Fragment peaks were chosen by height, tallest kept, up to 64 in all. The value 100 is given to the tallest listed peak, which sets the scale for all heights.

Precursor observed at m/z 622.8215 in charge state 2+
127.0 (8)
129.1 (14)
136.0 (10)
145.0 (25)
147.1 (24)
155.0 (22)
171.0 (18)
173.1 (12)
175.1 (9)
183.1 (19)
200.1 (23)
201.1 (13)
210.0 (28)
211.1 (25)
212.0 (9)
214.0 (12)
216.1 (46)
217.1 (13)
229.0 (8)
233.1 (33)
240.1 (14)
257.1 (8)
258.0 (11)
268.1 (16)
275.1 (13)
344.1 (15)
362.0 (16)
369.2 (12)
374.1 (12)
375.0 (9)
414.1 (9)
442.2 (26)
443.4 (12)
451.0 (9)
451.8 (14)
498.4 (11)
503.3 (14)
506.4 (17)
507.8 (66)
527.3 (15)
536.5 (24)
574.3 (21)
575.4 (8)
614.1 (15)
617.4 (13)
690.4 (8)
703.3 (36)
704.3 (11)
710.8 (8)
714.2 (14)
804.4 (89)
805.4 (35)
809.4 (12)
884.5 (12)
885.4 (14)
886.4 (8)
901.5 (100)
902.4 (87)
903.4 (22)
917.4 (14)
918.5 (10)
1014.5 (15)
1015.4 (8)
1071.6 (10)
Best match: SGAQPNYSATLK(+8.01) - 0.99
Modifications: a heavy SILAC label on K12
Chemical formula: C47[13C]6H85N13[15N]2O19
Calculated monoisotopic mass: 1243.6288 Da
Matched intensity: 32%
Bond coverage: 9 of 11
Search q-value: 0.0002
Species: Saccharomyces cerevisiae
Neutral mass: 1243.628 Da
Ion assignments: 127.0 b2-H2O, 136.0 imm Y, 145.0 b2, 155.0 y1, 216.1 b3, 268.1 y2, 344.1 b4, 369.2 y3, 527.3 y5, 690.4 y6, 804.4 y7, 805.4 y7 isotope, 884.5 y8-NH3, 901.5 y8

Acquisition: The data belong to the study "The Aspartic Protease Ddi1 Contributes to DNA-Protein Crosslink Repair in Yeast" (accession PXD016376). The sample derives from Saccharomyces cerevisiae. The sample: material: chromatin fraction. The proteins were cleaved with trypsin. Instrument: Orbitrap Fusion, HCD. Fragments were measured at unit resolution, so match them within 0.5 m/z.